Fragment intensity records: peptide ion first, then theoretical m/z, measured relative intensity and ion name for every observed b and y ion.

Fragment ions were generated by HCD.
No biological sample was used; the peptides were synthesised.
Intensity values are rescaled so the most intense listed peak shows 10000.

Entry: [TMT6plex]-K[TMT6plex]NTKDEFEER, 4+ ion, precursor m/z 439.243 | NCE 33
<824.342, 3701> y6;<709.315, 3601> y5;
<661.379, 500> b7^2;<587.845, 2900> b6^2;
<580.273, 10000> y4;<527.284, 1400> b9^3;
<523.324, 6299> b5^2;<484.270, 800> b8^3;
<465.810, 9502> b4^2;<441.255, 1300> b7^3;
<433.204, 9199> y3;<401.763, 7700> b3^2;
<392.233, 3401> b6^3;<351.239, 2700> b2^2;
<349.218, 9102> b5^3;<304.162, 6401> y2;
<294.218, 600> b1^2;<290.640, 1100> y4^2;
<175.119, 3601> y1

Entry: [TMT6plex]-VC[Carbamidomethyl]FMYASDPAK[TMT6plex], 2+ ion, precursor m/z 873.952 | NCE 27
<1418.665, 300> y10;<1258.634, 100> y9;
<1203.538, 3401> b8;<1111.566, 200> y8;
<1088.511, 200> b7;<1001.479, 500> b6;
<980.525, 500> y7;<930.442, 700> b5;
<817.462, 500> y6;<767.378, 700> b4;
<746.425, 500> y5;<659.393, 300> y4;
<636.338, 500> b3;<544.366, 10000> y3;
<489.269, 600> b2;<447.313, 200> y2;
<376.276, 1200> y1;<329.239, 1200> b1

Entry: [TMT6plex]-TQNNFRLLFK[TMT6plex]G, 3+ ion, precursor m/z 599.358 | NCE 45
<834.431, 2200> b5;<733.427, 1000> y10^2;
<693.450, 5801> y4;<687.362, 7202> b4;
<682.388, 500> b9^2;<669.398, 400> y9^2;
<608.854, 700> b8^2;<580.366, 10000> y3;
<573.319, 5898> b3;<555.355, 600> y7^2;
<552.312, 500> b7^2;<495.770, 3301> b6^2;
<459.276, 6201> b2;<433.297, 6899> y2;
<331.218, 5698> b1

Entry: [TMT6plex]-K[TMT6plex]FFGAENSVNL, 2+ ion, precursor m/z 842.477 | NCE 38
<1438.809, 100> b9;<1339.741, 600> b8;
<1252.709, 700> b7;<1138.666, 700> b6;
<1009.624, 500> b5;<938.586, 500> b4;
<881.565, 400> b3;<776.930, 1600> b10^2;
<734.497, 600> b2;<719.908, 1300> b9^2;
<670.374, 9702> b8^2;<626.858, 10000> b7^2;
<587.428, 1400> b1;<569.837, 5000> b6^2;
<505.315, 1700> b5^2;<246.145, 1300> y2;
<132.102, 200> y1

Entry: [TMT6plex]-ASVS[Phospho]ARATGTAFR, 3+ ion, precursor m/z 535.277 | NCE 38
<723.378, 4800> y7;<551.294, 4800> y5;
<494.272, 1500> y4;<487.308, 1500> b3;
<475.762, 7202> y9^2;<440.243, 900> y8^2;
<393.224, 1100> y3;<388.239, 2200> b2;
<326.674, 100> y6^2;<322.187, 700> y2;
<301.207, 2100> b1;<175.119, 10000> y1

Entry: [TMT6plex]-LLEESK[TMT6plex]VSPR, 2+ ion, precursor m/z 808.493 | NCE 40
<1441.867, 3401> b9;<1273.731, 5400> y9;
<1160.647, 3101> y8;<1158.714, 1100> b6;
<1031.605, 3899> y7;<902.562, 3799> y6;
<801.456, 1200> b5;<721.437, 1300> b9^2;
<714.424, 2000> b4;<672.911, 2000> b8^2;
<629.395, 2100> b7^2;<585.381, 3301> b3;
<579.860, 2100> b6^2;<516.306, 900> y7^2;
<458.272, 1300> y4;<456.338, 3101> b2;
<451.785, 900> y6^2;<359.204, 1899> y3;
<343.254, 10000> b1;<272.172, 2800> y2;
<175.119, 5898> y1

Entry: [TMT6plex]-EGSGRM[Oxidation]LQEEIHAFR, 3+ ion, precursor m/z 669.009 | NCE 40
<1362.652, 133> b10;<1142.595, 2800> y9;
<1029.511, 2666> y8;<901.453, 3601> y7;
<863.424, 267> b6;<842.420, 133> b13^2;
<823.907, 400> y14^2;<806.901, 267> b12^2;
<772.410, 3333> y6;<738.372, 1200> b11^2;
<716.389, 267> b5;<681.830, 2400> b10^2;
<643.367, 3999> y5;<617.308, 267> b9^2;
<560.288, 2134> b4;<552.787, 267> b8^2;
<530.283, 3867> y4;<503.266, 1866> b3;
<451.230, 400> y7^2;<432.216, 133> b6^2;
<416.234, 800> b2;<393.224, 2800> y3;
<359.213, 2932> b1;<358.698, 3333> b5^2;
<322.187, 2800> y2;<265.645, 1333> y4^2;
<175.119, 10000> y1

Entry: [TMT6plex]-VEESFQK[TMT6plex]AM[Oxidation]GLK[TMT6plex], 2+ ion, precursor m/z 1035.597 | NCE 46
<1377.778, 1200> b8;<1306.741, 2400> b7;
<949.483, 6899> b6;<821.424, 5601> b5;
<689.393, 400> b8^2;<674.356, 9600> b4;
<587.324, 8799> b3;<546.381, 6099> y3;
<489.360, 2200> y2;<458.281, 10000> b2;
<376.276, 9502> y1;<329.239, 10000> b1

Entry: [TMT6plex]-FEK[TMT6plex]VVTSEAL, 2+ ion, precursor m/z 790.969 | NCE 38
<1378.798, 100> b8;<1249.756, 100> b7;
<1204.699, 300> y9;<1162.724, 200> b6;
<1075.656, 400> y8;<1061.676, 500> b5;
<962.608, 700> b4;<863.539, 700> b3;
<725.421, 3601> b9^2;<689.903, 10000> b8^2;
<625.381, 3799> b7^2;<581.865, 4500> b6^2;
<531.342, 6001> b5^2;<506.281, 1500> b2;
<377.239, 1100> b1;<203.139, 800> y2;
<132.102, 700> y1

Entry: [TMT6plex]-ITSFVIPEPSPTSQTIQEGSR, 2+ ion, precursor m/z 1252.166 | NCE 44
<1726.861, 100> y16;<1613.777, 1000> y15;
<1516.724, 100> y14;<1387.681, 1600> y13;
<1290.628, 200> y12;<1203.596, 600> y11;
<1106.544, 200> y10;<1005.496, 600> y9;
<918.464, 400> y8;<890.555, 1000> b6;
<790.405, 600> y7;<777.471, 4600> b5;
<689.358, 800> y6;<678.402, 10000> b4;
<576.274, 600> y5;<531.334, 9902> b3;
<448.215, 600> y4;<444.302, 4600> b2;
<343.254, 5898> b1;<319.172, 2300> y3;
<262.151, 200> y2;<175.119, 1500> y1

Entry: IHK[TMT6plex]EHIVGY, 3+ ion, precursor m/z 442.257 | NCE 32
<874.510, 200> b5;<737.451, 900> b4;
<608.408, 300> b3;<606.340, 800> y8^2;
<572.345, 500> b8^2;<543.835, 700> b7^2;
<537.811, 200> y7^2;<494.301, 3799> b6^2;
<437.758, 10000> b5^2;<369.229, 900> b4^2;
<338.171, 200> y3;<304.708, 300> b3^2;
<251.150, 1000> b2;<239.103, 2600> y2;
<182.081, 3899> y1

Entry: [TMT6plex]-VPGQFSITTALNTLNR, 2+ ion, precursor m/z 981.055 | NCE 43
<1632.870, 900> y15;<1535.818, 200> y14;
<1350.738, 400> y12;<1231.688, 100> b10;
<1203.669, 800> y11;<1160.651, 200> b9;
<1116.637, 500> y10;<1059.604, 100> b8;
<1003.553, 1100> y9;<958.556, 300> b7;
<902.505, 700> y8;<845.472, 800> b6;
<801.458, 800> y7;<758.440, 500> b5;
<730.421, 600> y6;<617.337, 700> y5;
<611.371, 1300> b4;<503.294, 800> y4;
<483.313, 600> b3;<426.291, 200> b2;
<402.246, 400> y3;<329.239, 10000> b1;
<289.162, 700> y2;<175.119, 3301> y1

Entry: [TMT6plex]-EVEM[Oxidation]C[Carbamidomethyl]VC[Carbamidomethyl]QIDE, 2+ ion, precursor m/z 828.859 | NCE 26
<1394.632, 400> b9;<1281.547, 2800> b8;
<1153.489, 2900> b7;<993.458, 10000> b6;
<894.390, 2900> b5;<734.359, 1899> b4;
<664.261, 1000> y5;<587.324, 1200> b3;
<504.230, 600> y4;<458.281, 700> b2;
<359.213, 400> b1;<263.087, 1600> y2;
<148.060, 400> y1